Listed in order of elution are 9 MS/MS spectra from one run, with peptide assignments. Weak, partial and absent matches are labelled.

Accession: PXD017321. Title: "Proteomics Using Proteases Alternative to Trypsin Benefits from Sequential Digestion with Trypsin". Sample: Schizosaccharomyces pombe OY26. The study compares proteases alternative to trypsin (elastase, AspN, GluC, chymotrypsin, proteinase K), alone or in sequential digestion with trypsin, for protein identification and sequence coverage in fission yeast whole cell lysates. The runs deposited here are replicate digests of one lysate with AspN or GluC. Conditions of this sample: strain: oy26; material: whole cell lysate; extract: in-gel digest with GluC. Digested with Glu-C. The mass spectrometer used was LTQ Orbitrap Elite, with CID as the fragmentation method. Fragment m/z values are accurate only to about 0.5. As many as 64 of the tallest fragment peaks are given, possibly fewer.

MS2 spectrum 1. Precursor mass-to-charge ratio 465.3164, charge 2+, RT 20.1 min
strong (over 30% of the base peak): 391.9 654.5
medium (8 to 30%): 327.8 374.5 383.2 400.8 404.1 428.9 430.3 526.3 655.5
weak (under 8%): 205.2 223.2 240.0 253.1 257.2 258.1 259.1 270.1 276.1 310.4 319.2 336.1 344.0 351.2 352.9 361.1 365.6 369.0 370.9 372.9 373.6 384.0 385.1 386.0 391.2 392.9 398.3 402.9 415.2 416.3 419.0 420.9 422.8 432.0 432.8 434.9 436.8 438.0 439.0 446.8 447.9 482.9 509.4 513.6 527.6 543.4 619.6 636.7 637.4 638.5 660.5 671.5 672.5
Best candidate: LRKKKKE (confidence 0.85)
Fragment ions:
- y2, 276.1
- y3, 404.1
- y5, 660.5
- b2, 270.1
- b3, 398.3
- b4, 526.3
- b5, 654.5
- b5++, 327.8
- b6++, 391.9
- y2-NH3, 259.1
- b2-NH3, 253.1
- b4-NH3, 509.4
- b5-NH3, 637.4
- b5-NH3 isotope, 638.5
- b5 isotope, 655.5

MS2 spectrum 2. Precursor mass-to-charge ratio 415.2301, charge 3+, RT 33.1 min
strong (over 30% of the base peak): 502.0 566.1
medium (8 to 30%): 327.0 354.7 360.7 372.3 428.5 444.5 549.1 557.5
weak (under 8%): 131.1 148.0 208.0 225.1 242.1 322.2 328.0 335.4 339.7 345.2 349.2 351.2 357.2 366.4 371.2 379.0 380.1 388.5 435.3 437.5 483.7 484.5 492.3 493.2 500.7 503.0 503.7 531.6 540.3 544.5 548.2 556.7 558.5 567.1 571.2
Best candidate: LQDAKRRLDE (confidence 0.95)
Fragment ions:
- y7++, 444.5
- y8++, 502.0
- y9++, 566.1
- b3, 357.2
- b4, 428.5
- b9++, 549.1

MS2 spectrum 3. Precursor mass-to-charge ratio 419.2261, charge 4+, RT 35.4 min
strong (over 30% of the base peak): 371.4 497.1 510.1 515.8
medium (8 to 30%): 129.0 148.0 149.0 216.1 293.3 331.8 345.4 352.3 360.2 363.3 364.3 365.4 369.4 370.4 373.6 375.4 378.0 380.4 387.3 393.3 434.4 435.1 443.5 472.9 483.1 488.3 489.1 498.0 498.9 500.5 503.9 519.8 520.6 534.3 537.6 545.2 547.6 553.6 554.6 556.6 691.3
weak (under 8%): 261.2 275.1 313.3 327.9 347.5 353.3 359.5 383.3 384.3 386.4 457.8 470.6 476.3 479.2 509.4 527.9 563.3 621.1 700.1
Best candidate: IRALEREKDEASKE (confidence 0.98)
Fragment ions:
- y1, 148.0
- y3, 363.3
- y4, 434.4
- y5, 563.3
- b8++, 498.9
- b9++, 556.6
- b9+++, 371.4
- b10++, 621.1
- b12++, 700.1
- b13+++, 510.1
- a3, 313.3

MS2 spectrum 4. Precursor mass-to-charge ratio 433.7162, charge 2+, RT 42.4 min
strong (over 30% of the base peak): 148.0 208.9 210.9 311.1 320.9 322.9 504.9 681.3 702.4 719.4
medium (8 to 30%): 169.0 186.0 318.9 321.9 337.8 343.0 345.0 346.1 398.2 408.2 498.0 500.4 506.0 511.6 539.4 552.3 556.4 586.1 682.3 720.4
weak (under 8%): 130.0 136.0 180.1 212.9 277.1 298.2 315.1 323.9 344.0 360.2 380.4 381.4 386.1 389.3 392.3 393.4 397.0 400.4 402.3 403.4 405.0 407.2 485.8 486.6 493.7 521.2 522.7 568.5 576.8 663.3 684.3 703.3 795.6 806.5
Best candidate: ANEKLYE (confidence 0.80)
Fragment ions:
- y1, 148.0
- y2, 311.1
- y4, 552.3
- y5, 681.3
- y6++, 398.2
- b2, 186.0
- b3, 315.1
- b5, 556.4
- b6, 719.4
- y1-H2O, 130.0
- y5-H2O, 663.3
- b2-NH3, 169.0
- b3-NH3, 298.2
- b6-NH3, 702.4
- y5 isotope, 682.3
- b6-NH3 isotope, 703.3
- b6 isotope, 720.4

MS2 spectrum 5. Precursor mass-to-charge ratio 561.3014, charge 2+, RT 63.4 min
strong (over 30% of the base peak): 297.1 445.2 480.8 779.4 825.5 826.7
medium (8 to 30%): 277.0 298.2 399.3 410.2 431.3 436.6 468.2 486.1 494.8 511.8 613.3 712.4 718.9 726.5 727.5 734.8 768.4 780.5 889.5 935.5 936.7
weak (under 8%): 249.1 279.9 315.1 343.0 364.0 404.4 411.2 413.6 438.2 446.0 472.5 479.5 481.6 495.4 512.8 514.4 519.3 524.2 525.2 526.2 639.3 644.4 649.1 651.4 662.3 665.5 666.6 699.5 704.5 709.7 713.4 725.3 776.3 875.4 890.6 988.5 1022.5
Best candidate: not identified

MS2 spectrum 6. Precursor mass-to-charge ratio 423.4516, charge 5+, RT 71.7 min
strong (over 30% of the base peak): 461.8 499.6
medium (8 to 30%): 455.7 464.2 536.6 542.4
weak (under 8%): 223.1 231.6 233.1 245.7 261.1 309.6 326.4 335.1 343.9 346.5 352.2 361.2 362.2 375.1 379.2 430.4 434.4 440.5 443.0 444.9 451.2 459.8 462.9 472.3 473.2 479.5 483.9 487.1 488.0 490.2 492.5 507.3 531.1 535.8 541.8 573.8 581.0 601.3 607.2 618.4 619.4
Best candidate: FLTQQLGLQKKNIKIHGF (confidence 0.99)
Fragment ions:
- y12+++, 461.8
- y13+++, 499.6
- b2, 261.1
- b3, 362.2
- b4, 490.2
- b5, 618.4
- y14-NH3+++, 536.6
- a2, 233.1
- b5 isotope, 619.4

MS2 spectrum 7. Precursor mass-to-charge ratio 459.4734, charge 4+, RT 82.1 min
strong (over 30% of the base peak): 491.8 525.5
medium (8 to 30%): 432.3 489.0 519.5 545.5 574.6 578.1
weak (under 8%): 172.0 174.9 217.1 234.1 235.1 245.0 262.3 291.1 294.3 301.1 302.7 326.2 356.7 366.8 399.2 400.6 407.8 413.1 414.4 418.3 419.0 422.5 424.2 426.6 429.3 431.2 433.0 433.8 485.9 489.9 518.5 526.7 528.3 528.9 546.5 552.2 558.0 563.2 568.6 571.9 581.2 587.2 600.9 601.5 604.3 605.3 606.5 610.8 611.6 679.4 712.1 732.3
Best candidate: NFTDHMLIMKWNRE (confidence 0.99)
Fragment ions:
- y3, 418.3
- y4, 604.3
- y5++, 366.8
- y6++, 432.3
- y7++, 489.0
- y8++, 545.5
- y9++, 610.8
- y11+++, 491.8
- y12+++, 525.5
- y13+++, 574.6
- b2, 262.3
- y12-H2O+++, 519.5
- a2, 234.1
- y4 isotope, 605.3

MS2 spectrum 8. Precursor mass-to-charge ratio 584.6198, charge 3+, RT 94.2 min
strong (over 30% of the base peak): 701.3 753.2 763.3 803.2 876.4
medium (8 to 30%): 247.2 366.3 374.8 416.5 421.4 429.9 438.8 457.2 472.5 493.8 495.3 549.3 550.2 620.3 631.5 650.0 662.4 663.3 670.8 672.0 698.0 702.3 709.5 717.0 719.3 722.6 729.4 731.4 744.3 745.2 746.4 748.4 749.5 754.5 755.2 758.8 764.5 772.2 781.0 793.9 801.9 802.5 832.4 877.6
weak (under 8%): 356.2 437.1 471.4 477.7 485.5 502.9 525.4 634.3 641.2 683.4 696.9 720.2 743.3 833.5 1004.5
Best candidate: TYKINVREQEIDED (confidence 0.85)
Fragment ions:
- y6, 748.4
- y12++, 744.3
- b6, 719.3
- b8, 1004.5
- b8++, 502.9
- b10++, 631.5
- b2-H2O, 247.2
- y5 or b5, 620.3
- b6 isotope, 720.2
- y6 isotope, 749.5

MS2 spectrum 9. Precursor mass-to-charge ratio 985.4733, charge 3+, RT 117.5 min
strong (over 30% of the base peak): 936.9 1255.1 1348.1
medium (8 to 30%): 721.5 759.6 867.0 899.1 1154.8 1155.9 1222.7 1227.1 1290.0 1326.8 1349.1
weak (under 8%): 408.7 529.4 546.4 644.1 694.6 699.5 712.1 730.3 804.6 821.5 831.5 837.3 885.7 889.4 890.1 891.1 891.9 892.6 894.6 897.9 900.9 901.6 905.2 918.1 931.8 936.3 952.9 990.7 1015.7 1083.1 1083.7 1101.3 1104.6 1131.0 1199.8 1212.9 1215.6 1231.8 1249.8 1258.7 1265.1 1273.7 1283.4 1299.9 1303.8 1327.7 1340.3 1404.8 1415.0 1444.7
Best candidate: none found